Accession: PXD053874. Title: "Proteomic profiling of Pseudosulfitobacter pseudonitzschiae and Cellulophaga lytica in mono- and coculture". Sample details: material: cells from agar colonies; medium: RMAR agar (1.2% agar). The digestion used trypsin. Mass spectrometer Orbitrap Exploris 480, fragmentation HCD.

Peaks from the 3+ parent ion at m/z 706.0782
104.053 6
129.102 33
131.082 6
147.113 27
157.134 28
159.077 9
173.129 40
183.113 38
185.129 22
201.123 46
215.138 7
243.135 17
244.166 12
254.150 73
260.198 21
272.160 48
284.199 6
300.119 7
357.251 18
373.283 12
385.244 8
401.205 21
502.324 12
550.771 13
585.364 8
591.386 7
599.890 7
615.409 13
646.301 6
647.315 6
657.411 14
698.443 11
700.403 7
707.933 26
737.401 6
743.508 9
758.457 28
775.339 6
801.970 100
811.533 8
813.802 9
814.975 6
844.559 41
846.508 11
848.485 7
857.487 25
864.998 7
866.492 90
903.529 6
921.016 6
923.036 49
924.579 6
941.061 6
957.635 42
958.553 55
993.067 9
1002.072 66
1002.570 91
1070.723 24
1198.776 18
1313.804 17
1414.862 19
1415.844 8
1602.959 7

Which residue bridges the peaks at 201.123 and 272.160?
Difference 71.037, in line with alanine (A) (residue mass 71.037).

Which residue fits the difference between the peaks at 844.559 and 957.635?
The two peaks differ by 113.076; this matches leucine or isoleucine (L/I), residue mass 113.084.

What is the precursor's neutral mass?
The neutral mass is 2115.213 Da, from (m/z − 1.00728) × 3.

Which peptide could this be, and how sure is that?
ISALESTTDQLITKLELLK (confidence 99%)

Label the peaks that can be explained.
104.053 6 n/a
129.102 33 y1-H2O
131.082 6 SA-CO internal
147.113 27 y1
157.134 28 AL-CO internal
159.077 9 SA internal
173.129 40 a2
183.113 38 b2-H2O
185.129 22 AL internal
201.123 46 b2
215.138 7 IT internal
243.135 17 LE internal
244.166 12 a3
254.150 73 b3-H2O
260.198 21 y2
272.160 48 b3
284.199 6 n/a
300.119 7 n/a
357.251 18 a4
373.283 12 y3
385.244 8 b4
401.205 21 SALE internal
502.324 12 y4
550.771 13 n/a
585.364 8 n/a
591.386 7 y10-NH3^2+
599.890 7 y10^2+
615.409 13 y5
646.301 6 n/a
647.315 6 n/a
657.411 14 y11^2+
698.443 11 n/a
700.403 7 p-NH3^3+
707.933 26 y12^2+
737.401 6 n/a
743.508 9 y6
758.457 28 y13^2+
775.339 6 n/a
801.970 100 y14^2+
811.533 8 n/a
813.802 9 n/a
814.975 6 n/a
844.559 41 y7
846.508 11 n/a
848.485 7 n/a
857.487 25 y15-H2O^2+
864.998 7 n/a
866.492 90 y15^2+
903.529 6 n/a
921.016 6 n/a
923.036 49 y16^2+
924.579 6 n/a
941.061 6 n/a
957.635 42 y8
958.553 55 y17^2+
993.067 9 y18-H2O^2+
1002.072 66 y18^2+
1002.570 91 y18^2+ isotope
1070.723 24 y9
1198.776 18 y10
1313.804 17 y11
1414.862 19 y12
1415.844 8 n/a
1602.959 7 y14